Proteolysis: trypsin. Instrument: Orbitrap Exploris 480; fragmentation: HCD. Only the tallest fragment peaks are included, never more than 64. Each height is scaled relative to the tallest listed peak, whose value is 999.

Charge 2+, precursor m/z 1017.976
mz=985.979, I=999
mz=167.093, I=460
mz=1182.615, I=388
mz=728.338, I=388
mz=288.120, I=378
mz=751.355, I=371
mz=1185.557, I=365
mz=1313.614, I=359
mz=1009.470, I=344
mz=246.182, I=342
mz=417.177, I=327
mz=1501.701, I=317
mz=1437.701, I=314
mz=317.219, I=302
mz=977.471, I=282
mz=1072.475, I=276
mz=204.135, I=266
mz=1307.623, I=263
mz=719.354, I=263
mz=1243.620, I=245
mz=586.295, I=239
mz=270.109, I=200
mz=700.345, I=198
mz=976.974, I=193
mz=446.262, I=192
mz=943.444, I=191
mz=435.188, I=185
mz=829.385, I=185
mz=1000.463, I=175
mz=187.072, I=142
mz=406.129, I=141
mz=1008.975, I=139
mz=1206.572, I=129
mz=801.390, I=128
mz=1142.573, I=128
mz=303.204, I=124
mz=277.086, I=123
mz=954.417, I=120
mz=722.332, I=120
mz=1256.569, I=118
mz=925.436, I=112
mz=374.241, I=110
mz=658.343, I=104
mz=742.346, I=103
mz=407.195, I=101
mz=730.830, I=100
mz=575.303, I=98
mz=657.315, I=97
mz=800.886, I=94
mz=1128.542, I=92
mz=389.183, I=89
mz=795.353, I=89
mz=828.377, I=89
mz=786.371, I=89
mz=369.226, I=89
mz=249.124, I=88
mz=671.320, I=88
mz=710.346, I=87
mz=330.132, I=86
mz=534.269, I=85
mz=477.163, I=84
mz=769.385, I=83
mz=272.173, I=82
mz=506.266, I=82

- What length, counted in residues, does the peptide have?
  17 residues in total.

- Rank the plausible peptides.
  {"GETFVH[+57.0215]TNELQM[+15.9949]EEAVK": "90%"}

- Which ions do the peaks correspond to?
  246.182 y2, 317.219 y3, 446.262 y4, 575.303 y5, 1206.572 y10, 1307.623 y11, 1501.701 y12, 751.355 y12^2, 800.886 y13^2, 187.072 b2, 288.120 b3, 435.188 b4, 728.338 b6, 829.385 b7, 1072.475 b9, 1185.557 b10, 1313.614 b11, 657.315 b11^2, 730.830 b12^2, 795.353 b13^2, 658.343 y6-CH4SO, 1142.573 y10-CH4SO, 1243.620 y11-CH4SO, 1437.701 y12-CH4SO, 719.354 y12-CH4SO^2, 742.346 y12-H2O^2, 270.109 b3-H2O, 417.177 b4-H2O, 407.195 a4, 700.345 a6, 801.390 a7, 985.979 prec-CH4SO^2, 1008.975 prec-H2O^2, 1009.470 prec-NH3^2, 249.124 int TF, 277.086 int M[+15.9949]E, 330.132 int EEA, 406.129 int M[+15.9949]EE, 477.163 int M[+15.9949]EEA